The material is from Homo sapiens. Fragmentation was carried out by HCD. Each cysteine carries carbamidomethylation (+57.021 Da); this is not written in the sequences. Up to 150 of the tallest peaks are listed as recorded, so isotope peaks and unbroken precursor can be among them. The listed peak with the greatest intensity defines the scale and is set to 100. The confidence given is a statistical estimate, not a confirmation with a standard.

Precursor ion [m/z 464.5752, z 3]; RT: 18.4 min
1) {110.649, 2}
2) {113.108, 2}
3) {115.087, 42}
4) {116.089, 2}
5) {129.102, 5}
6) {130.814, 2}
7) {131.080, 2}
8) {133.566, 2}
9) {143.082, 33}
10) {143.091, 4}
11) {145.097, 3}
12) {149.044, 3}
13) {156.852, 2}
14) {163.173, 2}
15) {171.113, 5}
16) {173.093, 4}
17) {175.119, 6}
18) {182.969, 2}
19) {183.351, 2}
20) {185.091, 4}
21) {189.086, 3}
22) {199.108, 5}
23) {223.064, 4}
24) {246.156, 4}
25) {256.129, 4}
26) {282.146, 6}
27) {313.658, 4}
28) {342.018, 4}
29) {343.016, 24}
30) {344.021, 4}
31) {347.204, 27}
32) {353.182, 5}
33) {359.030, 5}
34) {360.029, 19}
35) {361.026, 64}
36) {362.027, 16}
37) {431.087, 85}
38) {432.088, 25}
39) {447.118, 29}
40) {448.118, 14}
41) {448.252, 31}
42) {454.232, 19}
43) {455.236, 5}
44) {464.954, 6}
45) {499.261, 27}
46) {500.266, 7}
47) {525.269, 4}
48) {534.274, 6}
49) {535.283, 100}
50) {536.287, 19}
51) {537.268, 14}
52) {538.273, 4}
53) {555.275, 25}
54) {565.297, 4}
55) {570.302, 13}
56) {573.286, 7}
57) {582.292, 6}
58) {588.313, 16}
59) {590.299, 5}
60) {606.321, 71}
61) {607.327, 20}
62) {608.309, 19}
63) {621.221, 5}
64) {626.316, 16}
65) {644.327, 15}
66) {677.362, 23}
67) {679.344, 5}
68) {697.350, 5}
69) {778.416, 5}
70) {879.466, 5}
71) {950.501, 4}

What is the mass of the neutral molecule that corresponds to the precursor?
The neutral mass is 1390.704 Da, from (m/z − 1.00728) × 3.

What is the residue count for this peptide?
Length: 15 residues.

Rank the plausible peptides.
AAPTTATTAASTTAR
Reliability: 0.99

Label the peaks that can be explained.
| m/z | ion |
|---|---|
| 535.28 | y5 |
| 606.32 | y6 |
| 115.09 | a2 |
| 143.08 | b2 |
| 448.25 | y4 |
| 347.20 | y3 |
| 677.36 | y7 |
| 607.33 | y6 13C |
| 536.29 | y5 13C |
| 588.31 | y6-H2O |
| 573.29 | int. PTTATT |
| 175.12 | y1 |
| 199.11 | int. PT |
| 697.35 | b8-H2O |
| 171.11 | int. PT-CO |
| 246.16 | y2 |
| 173.09 | int. TA |
| 145.10 | int. TA-CO |
| 189.09 | int. ST |
| 116.09 | a2 13C |